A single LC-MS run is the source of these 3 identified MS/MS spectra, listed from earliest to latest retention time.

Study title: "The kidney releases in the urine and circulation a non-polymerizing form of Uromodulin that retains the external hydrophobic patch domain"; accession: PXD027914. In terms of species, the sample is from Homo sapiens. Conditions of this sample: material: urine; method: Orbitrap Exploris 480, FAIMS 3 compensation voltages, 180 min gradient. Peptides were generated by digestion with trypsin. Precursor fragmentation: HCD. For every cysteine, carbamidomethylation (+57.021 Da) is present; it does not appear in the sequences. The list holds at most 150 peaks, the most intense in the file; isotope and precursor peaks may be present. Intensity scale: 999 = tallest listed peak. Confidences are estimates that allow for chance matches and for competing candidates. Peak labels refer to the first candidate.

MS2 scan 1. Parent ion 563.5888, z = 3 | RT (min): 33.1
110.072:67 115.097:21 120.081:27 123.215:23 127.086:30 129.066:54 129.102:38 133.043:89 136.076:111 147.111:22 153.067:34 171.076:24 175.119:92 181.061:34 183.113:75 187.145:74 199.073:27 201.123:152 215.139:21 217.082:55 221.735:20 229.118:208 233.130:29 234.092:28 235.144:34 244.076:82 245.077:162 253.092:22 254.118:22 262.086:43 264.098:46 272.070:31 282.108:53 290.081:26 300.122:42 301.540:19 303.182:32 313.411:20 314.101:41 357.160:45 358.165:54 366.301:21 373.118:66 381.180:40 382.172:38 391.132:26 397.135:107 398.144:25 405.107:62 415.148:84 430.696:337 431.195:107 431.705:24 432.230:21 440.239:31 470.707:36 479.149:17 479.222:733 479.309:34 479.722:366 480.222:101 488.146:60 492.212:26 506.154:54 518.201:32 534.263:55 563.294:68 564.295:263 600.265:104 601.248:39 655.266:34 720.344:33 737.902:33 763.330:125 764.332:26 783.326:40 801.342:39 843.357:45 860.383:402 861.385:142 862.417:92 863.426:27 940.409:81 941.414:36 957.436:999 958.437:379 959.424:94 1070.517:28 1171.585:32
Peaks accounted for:
  110.072 immonium H
  133.043 immonium C(cam)
  136.076 immonium Y
  175.119 y1+
  187.145 internal TI-CO
  201.123 a2+
  215.139 internal TI
  217.082 internal DE-CO
  229.118 b2+
  234.092 internal CT-CO
  244.076 internal CT-H2O
  245.077 internal DE
  262.086 internal CT
  272.070 internal EC-H2O
  290.081 internal EC
  303.182 y2+
  358.165 b3+
  373.118 internal ECT-H2O
  382.172 y5++
  391.132 internal ECT
  405.107 internal DEC
  430.696 y6++
  431.195 y6++ iso1
  440.239 y3+
  470.707 y7-NH3++
  479.222 y7++
  479.722 y7++ iso1
  480.222 y7++ iso2
  506.154 internal DECT
  518.201 b4+
  600.265 y4+
  655.266 internal PPYCH
  763.330 y5+
  764.332 y5+ iso1
  783.326 internal PPYCHQ
  843.357 y6-NH3+
  860.383 y6+
  861.385 y6+ iso1
  940.409 y7-NH3+
  941.414 y7-NH3+ iso1
  957.436 y7+
  958.437 y7+ iso1
  1070.517 y8+
  1171.585 y9+
Match: IDECTIPPYCHQR
Estimated probability: 0.99
Order not shown by the fragments: I1-D2

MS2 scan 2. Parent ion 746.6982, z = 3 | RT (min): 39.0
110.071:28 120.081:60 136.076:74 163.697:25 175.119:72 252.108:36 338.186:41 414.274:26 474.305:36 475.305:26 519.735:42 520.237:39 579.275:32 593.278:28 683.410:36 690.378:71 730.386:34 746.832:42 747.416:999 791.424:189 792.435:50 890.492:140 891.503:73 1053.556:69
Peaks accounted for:
  110.071 immonium H
  120.081 immonium F
  136.076 immonium Y
  175.119 y1+
  252.108 b2+
  474.305 y4+
  519.735 b9++
  520.237 b9++ iso1
  690.378 y6+
  791.424 y7+
  792.435 y7+ iso1
  890.492 y8+
  891.503 y8+ iso1
  1053.556 y9+
Match: NHKGTQEQDFYVTSETVVR
Estimated probability: 0.90
Order not shown by the fragments: N1-H2, K3-D9, S14-E15, T16-V18

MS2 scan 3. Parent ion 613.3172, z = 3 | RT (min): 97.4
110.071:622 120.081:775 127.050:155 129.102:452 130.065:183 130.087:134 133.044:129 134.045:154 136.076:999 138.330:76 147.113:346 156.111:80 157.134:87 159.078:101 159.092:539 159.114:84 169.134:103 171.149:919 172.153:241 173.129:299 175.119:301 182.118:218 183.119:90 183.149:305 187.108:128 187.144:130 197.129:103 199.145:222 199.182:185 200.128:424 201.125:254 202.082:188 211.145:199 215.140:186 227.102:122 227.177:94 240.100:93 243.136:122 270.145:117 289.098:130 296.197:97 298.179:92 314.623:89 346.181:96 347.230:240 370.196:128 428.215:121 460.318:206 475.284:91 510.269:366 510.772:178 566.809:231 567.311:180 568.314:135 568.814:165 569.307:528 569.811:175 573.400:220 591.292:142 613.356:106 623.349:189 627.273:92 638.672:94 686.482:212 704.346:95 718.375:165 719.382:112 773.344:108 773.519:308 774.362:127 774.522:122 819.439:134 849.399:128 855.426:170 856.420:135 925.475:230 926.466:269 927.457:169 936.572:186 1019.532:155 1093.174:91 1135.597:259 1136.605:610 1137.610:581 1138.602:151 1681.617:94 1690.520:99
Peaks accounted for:
  129.102 y1-H2O+
  130.087 y1-NH3+
  133.044 immonium C(cam)
  136.076 immonium Y
  147.113 y1+
  215.140 a2+
  243.136 b2+
  347.230 y3+
  460.318 y4+
  573.400 y5+
  686.482 y6+
  773.519 y7+
  774.522 y7+ iso1
  936.572 y8+
Match: IECQNQEYSLLLSIK
Estimated probability: 0.99
Order not shown by the fragments: I1-E2, C3-E7, S13-I14